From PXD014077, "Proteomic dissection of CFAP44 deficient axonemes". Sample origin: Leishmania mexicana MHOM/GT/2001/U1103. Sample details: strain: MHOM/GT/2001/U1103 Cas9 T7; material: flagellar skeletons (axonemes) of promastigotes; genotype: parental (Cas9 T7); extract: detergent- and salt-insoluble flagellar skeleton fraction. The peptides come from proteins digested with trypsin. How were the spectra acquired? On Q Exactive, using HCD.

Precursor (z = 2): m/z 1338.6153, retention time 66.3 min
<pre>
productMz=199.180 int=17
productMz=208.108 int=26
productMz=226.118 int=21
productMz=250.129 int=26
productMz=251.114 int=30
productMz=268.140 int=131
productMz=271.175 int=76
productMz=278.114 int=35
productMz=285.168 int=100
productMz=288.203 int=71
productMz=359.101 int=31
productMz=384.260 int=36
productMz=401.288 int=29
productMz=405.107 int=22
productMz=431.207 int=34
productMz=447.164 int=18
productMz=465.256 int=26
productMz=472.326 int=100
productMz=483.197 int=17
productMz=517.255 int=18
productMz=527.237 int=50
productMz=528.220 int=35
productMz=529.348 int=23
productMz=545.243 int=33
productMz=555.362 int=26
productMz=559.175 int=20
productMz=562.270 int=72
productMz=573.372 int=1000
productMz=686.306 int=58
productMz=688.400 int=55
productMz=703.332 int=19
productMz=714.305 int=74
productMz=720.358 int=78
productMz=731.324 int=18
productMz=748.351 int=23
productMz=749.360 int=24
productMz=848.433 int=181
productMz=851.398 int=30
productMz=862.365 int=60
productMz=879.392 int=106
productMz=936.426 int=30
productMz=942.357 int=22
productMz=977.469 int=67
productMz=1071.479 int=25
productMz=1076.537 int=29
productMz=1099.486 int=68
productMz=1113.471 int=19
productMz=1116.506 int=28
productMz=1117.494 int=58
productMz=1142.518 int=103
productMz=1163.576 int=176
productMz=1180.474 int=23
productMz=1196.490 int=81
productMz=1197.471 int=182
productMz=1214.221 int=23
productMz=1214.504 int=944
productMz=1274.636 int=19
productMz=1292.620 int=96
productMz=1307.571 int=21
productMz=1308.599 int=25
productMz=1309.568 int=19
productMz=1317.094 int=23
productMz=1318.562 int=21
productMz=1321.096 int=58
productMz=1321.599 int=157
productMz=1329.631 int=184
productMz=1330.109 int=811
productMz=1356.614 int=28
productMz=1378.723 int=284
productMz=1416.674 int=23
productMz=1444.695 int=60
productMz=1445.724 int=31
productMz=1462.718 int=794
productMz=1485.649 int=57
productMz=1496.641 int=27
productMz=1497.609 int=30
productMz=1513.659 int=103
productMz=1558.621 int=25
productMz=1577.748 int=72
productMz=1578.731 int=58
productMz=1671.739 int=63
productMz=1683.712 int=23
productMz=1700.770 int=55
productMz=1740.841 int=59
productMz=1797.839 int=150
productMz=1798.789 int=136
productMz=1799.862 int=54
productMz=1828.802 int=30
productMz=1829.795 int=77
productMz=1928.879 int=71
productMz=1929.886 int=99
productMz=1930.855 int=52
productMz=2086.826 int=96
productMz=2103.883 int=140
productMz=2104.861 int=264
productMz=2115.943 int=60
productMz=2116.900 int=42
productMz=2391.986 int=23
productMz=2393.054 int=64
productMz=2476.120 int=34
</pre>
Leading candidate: QRYNWMGYDGIESVEC(cam)DTALLR (firm, 99%)
Chemical formula: C115H174N32O38S2; Intensity explained: 72%; Cleavages seen: 17 of 21; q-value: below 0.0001; Protein: Uncharacterized protein (LMXM_19_1160, E9AS67); Residues: 8-29; Neutral mass: 2675.216 Da
Annotated peaks:
268.140	b2-NH3
271.175	y2-NH3
278.114	YN internal
285.168	b2
288.203	y2
384.260	y3-NH3
401.288	y3
405.107	EC(cam)D internal
431.207	b3-NH3
472.326	y4
545.243	b4-NH3
555.362	y5-H2O
562.270	b4
573.372	y5
688.400	y6
720.358	a5
731.324	b5-NH3
748.351	b5
848.433	y7
851.398	a6
862.365	b6-NH3
879.392	b6
936.426	b7
977.469	y8
1071.479	a8
1076.537	y9
1099.486	b8
1163.576	y10
1196.490	b9-H2O
1197.471	b9-NH3
1214.504	b9
1292.620	y11
1329.631	precursor-H2O²⁺
1330.109	precursor-NH3²⁺
1444.695	y13-H2O
1462.718	y13
1496.641	b12-NH3
1513.659	b12
1577.748	y14
1740.841	y15
1797.839	y16
1828.802	b15
1928.879	y17
1929.886	y17 13C
2086.826	b17-NH3
2103.883	b17